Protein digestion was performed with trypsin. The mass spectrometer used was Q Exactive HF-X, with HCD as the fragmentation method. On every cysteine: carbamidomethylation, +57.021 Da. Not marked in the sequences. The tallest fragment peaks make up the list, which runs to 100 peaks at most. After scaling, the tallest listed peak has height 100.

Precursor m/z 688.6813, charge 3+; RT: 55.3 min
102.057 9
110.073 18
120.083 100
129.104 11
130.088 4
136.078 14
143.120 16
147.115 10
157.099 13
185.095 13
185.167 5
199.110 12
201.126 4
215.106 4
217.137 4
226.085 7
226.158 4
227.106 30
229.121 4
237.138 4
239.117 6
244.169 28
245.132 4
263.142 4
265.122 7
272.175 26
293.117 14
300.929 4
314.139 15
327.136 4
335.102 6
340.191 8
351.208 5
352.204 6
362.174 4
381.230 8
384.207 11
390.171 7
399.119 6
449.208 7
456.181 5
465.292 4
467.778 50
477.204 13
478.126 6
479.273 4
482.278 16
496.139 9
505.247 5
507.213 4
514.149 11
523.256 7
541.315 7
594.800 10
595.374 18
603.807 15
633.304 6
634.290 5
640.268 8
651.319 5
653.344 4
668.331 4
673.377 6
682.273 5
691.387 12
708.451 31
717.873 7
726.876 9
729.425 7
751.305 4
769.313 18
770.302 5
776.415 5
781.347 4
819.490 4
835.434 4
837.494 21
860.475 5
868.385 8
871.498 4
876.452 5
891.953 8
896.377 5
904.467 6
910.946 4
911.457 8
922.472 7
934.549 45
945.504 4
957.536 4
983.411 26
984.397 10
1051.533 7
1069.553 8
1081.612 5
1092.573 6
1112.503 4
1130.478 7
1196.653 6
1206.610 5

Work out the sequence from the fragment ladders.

The precursor sits at m/z 688.6813 with charge 3+, so the neutral mass is 2063.022 Da.

y series, read from the C-terminus, beginning at water plus a proton (19.018):
y1 147.115: +128.097 = K
y2 244.169: +97.054 = P
y3 381.230: +137.061 = H
y4 482.278: +101.048 = T
y6 708.451: +226.173 = tentatively L/I + L/I
y7 837.494: +129.043 = E
y8 934.549: +97.055 = P
y9 1081.612: +147.063 = F
y10 1196.653: +115.041 = D
From the last y ion to the whole peptide (MH+): 867.38 = residues not identified by this step

b-ion series, N-terminus onward, starting at 1.007 (a proton):
b2 185.095: +184.088 = a gap consistent with P + S
b3 314.139: +129.044 = E
b4 477.204: +163.065 = Y
b5 640.268: +163.064 = Y
b6 769.313: +129.045 = E
b7 868.385: +99.072 = V
b8 983.411: +115.026 = D
b9 1130.478: +147.067 = F

The steps fix [gap 184.088]EYYEVDFPE[gap 226.173]THPK, where a mass stands for residues that they leave open.

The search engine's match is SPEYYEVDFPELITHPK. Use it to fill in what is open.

184.088 = SP (calculated 184.085)
226.173 = LI (calculated 226.168)
Calculated mass 2062.989 Da; observed 2063.022 Da.

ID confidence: 0.98
Assigned peaks:
  147.115 y1
  244.169 y2
  381.230 y3
  482.278 y4
  708.451 y6
  837.494 y7
  934.549 y8
  467.778 y8++
  1081.612 y9
  541.315 y9++
  1196.653 y10
  185.095 b2
  314.139 b3
  477.204 b4
  640.268 b5
  769.313 b6
  868.385 b7
  983.411 b8
  1130.478 b9
  129.104 y1-H2O
  130.088 y1-NH3
  226.158 y2-H2O
  819.490 y7-H2O
  751.305 b6-H2O
  157.099 a2
  449.208 a4
  199.110 internal PE-CO
  201.126 internal EV-CO
  215.106 internal VD
  217.137 internal FP-CO
  227.106 internal PE
  229.121 internal EV
  239.117 internal TH
  245.132 internal FP
  265.122 internal EY-CO
  293.117 internal EY
  327.136 internal YY
  340.191 internal PEL
  352.204 internal ITH
  362.174 internal VDF
  390.171 internal PEY
  456.181 internal EYY
  507.213 internal YEVD
  691.387 internal PELITH
  781.347 internal PEYYEV
  102.057 immonium E
  110.073 immonium H
  120.083 immonium F
  136.078 immonium Y